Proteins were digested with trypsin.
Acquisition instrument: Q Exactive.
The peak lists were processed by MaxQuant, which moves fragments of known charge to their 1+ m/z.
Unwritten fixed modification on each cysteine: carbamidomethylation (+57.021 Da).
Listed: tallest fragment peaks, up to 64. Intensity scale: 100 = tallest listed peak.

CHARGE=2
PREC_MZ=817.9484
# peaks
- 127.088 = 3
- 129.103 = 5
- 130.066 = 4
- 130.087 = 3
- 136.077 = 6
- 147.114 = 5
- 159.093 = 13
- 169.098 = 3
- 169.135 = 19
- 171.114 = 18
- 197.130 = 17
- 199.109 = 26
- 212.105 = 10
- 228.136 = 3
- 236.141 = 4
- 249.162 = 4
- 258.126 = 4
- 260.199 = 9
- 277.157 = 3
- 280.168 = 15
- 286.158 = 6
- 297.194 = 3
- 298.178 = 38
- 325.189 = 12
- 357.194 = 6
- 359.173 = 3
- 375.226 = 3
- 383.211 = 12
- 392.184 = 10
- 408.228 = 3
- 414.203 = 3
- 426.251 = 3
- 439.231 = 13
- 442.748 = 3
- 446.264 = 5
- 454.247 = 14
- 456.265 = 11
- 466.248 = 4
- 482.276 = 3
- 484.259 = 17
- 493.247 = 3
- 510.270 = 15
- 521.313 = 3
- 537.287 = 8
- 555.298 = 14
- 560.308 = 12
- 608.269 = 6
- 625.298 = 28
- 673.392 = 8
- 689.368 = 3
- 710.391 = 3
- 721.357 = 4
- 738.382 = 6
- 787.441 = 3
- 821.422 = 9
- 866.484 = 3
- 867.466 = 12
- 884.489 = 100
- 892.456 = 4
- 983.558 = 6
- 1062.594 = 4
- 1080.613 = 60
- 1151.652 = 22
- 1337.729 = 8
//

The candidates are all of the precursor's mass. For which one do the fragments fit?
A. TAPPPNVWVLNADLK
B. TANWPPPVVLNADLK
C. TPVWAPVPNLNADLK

C

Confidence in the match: 99%
Ion assignments: 884.489 = y8, 1080.613 = y10, 298.178 = b3, 625.298 = internal PNLNAD, 199.109 = b2, 1151.652 = y11, 169.135 = internal PV-CO, 171.114 = a2, 197.130 = internal PV, 484.259 = b4, 280.168 = b3-H2O, 510.270 = internal PNLNA, 454.247 = internal PVWA, 555.298 = b5, 159.093 = immonium W, 439.231 = internal PNLN, 383.211 = internal PVW, 867.466 = y8-NH3, 560.308 = y5, 325.189 = internal PNL, 456.265 = a4, 212.105 = internal PN, 260.199 = y2, 537.287 = b5-H2O, 673.392 = y6, 1337.729 = y12, 357.194 = internal VWA, 286.158 = internal VW, 983.558 = y9, 147.114 = y1, 129.103 = y1-H2O, 446.264 = y4, 258.126 = internal WA, 466.248 = b4-H2O, 1062.594 = y10-H2O, 866.484 = y8-H2O, 408.228 = internal PVPN, 521.313 = internal PVPNL, 169.098 = internal AP, 710.391 = y13-NH3 2+, 130.087 = y1-NH3, 228.136 = internal NL, 787.441 = y7, 442.748 = y8 2+, 414.203 = internal LNAD, 375.226 = y3